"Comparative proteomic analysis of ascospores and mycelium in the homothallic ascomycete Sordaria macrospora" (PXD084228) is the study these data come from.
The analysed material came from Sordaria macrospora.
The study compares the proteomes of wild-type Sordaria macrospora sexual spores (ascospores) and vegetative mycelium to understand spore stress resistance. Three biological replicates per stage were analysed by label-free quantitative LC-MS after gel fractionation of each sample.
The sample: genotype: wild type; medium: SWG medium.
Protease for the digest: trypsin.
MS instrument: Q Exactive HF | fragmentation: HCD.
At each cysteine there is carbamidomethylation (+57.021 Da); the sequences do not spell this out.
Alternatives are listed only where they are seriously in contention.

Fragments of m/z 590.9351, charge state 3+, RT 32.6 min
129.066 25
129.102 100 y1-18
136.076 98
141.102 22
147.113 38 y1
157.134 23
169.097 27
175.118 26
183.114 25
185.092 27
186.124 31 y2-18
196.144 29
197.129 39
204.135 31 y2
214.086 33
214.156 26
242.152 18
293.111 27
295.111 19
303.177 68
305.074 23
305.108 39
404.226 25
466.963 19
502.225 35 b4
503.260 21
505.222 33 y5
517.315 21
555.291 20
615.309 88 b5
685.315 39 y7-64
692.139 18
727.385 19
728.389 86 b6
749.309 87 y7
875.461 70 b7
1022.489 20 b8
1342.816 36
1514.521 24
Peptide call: TREDLIFM(ox)PM(ox)GEDGK
Certainty: 90%
PTMs: oxidation on M8 and oxidation on M10
Calculated mass: 1769.7964 Da
Bond coverage: 8 of 14
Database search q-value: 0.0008
From protein: Eukaryotic translation initiation factor 3 subunit B (PRT1, A0A8S9A3D2)
Protein's organism: Sordaria macrospora